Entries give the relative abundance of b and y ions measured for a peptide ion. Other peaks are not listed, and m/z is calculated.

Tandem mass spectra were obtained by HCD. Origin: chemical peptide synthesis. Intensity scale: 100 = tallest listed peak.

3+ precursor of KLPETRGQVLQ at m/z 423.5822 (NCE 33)
(147.076, 100.0) [y(1)]
(242.186, 15.9) [b(2)]
(260.160, 9.3) [y(2)]
(455.759, 34.9) [b(8)++]
(468.282, 0.6) [b(4)]
(505.293, 26.6) [b(9)++]
(561.835, 4.1) [b(10)++]
(910.510, 3.8) [b(8)]
(1009.579, 3.6) [b(9)]

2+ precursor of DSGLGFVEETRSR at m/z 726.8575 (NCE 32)
(175.119, 4.9) [y(1)]
(203.066, 1.1) [b(2)]
(260.088, 8.9) [b(3)]
(262.151, 3.2) [y(2)]
(373.172, 1.8) [b(4)]
(389.196, 1.0) [y(6)++]
(418.252, 0.8) [y(3)]
(430.193, 3.8) [b(5)]
(438.730, 1.7) [y(7)++]
(512.265, 2.5) [y(8)++]
(519.300, 5.8) [y(4)]
(540.775, 6.0) [y(9)++]
(577.262, 3.3) [b(6)]
(597.317, 3.6) [y(10)++]
(625.828, 6.3) [y(11)++]
(648.342, 4.9) [y(5)]
(669.344, 100.0) [y(12)++]
(676.330, 1.8) [b(7)]
(777.385, 4.3) [y(6)]
(805.373, 0.8) [b(8)]
(876.453, 3.2) [y(7)]
(934.415, 0.6) [b(9)]
(1023.522, 1.6) [y(8)]
(1080.543, 4.7) [y(9)]
(1191.564, 1.0) [b(11)]
(1193.627, 0.6) [y(10)]
(1278.596, 1.2) [b(12)]

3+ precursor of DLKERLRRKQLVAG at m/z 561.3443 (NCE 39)
(147.076, 79.5) [y(2)]
(229.118, 17.1) [b(2)]
(486.256, 15.8) [b(4)]
(534.325, 11.8) [b(8)++]
(598.889, 37.0) [y(10)++]
(615.382, 11.3) [y(6)]
(662.402, 11.1) [b(10)++]
(663.410, 17.5) [y(11)++]
(718.944, 100.0) [b(11)++]
(727.457, 34.8) [y(12)++]
(768.478, 14.8) [b(12)++]

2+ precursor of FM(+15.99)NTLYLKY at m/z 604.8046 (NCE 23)
(182.081, 33.6) [y(1)]
(295.111, 51.5) [b(2)]
(310.176, 84.3) [y(2)]
(409.154, 8.9) [b(3)]
(423.260, 26.6) [y(3)]
(510.202, 15.5) [b(4)]
(514.268, 15.2) [b(8)++]
(586.324, 46.4) [y(4)]
(623.286, 15.0) [b(5)]
(699.408, 11.7) [y(5)]
(786.349, 27.2) [b(6)]
(800.455, 10.8) [y(6)]
(899.433, 53.6) [b(7)]
(914.498, 100.0) [y(7)]
(1027.528, 11.0) [b(8)]
(1061.534, 13.1) [y(8)]

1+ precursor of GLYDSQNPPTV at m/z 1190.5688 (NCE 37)
(171.113, 8.4) [b(2)]
(219.134, 12.1) [y(2)]
(316.187, 45.5) [y(3)]
(334.176, 2.5) [b(3)]
(413.239, 100.0) [y(4)]
(449.203, 2.3) [b(4)]
(536.235, 2.1) [b(5)]